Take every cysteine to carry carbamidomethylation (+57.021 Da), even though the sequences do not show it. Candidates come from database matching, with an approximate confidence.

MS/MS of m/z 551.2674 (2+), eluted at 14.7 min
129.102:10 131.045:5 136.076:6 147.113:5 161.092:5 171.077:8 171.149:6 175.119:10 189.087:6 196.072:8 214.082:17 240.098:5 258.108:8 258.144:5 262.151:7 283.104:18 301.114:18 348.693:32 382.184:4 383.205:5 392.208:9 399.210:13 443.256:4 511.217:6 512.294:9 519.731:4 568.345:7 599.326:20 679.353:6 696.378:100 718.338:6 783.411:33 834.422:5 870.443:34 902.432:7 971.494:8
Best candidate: [Carbamyl]-STSSPSLHSR 0.99
Modified residues: carbamylation on the N-terminus
Chemical formula: C43H72N16O18
Calculated monoisotopic mass: 1100.5210 Da
Precursor error: -0.7 ppm
Matched intensity: 76%
Bonds covered: 9 of 9
Protein match: Anaphase-promoting complex subunit 1 (ANAPC1, Q9H1A4)
Observed mass: 1100.520 Da
Residues whose order the peaks leave open: none
Annotation:
696.378 y6
870.443 y8
783.411 y7
348.693 y6(2+)
599.326 y5
301.114 b3-H2O
214.082 b2-H2O
399.210 y3
175.119 y1
392.208 y7(2+)
512.294 y4
171.077 internal TS-H2O
971.494 y9
262.151 y2
679.353 y6-NH3
189.087 internal TS
161.092 internal TS-CO
383.205 y7-H2O(2+)
131.045 b1
382.184 y3-NH3

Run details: Sample origin: Homo sapiens. Sample conditions: clinical group: histologically normal; time: adult; material: CD4+ T cells; extract: basic reversed-phase peptide fractionation; method: basic reversed-phase fractionation, LTQ Orbitrap Elite; fraction: 09. Digestion was done with trypsin. Which fragmentation method? HCD.